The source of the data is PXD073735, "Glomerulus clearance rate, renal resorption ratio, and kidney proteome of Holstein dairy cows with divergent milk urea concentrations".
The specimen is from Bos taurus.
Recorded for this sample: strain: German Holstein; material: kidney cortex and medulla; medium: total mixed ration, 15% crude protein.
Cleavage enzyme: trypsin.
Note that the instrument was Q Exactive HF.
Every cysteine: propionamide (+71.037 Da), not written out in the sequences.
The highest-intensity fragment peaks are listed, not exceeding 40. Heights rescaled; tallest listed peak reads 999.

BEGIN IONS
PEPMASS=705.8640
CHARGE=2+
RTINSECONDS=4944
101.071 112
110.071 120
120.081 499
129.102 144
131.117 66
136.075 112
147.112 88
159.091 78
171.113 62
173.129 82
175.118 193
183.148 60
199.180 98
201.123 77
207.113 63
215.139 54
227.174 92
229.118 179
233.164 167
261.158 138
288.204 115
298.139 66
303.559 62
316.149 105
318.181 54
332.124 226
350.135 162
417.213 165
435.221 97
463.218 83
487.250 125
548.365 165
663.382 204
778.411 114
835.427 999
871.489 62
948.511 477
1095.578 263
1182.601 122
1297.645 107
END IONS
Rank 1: LN[+0.9840]SFLGDDIFLR [0.99]
Modified residues: deamidation on N2; Elemental formula: C65H99N15O20; Theoretical neutral mass: 1409.7191 Da; Mass error: -4.0 ppm; Intensity explained: 72%; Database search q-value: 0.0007; Protein's organism: Bos taurus; Measured neutral mass: 1409.713 Da
Ions assigned:
y7 835.427
imm(F) 120.081
y8 948.511
y9 1095.578
int. N[+0.9840]SF-H2O 332.124
y5 663.382
y1 175.118
b2 229.118
int. FL-CO 233.164
int. N[+0.9840]SF 350.135
int. FL 261.158
y10 1182.601
y2 288.204
y6 778.411
y11 1297.645
b3 316.149
a4 435.221
b4 463.218
a2 201.123
b3-H2O 298.139
int. LG 171.113
int. FLG 318.181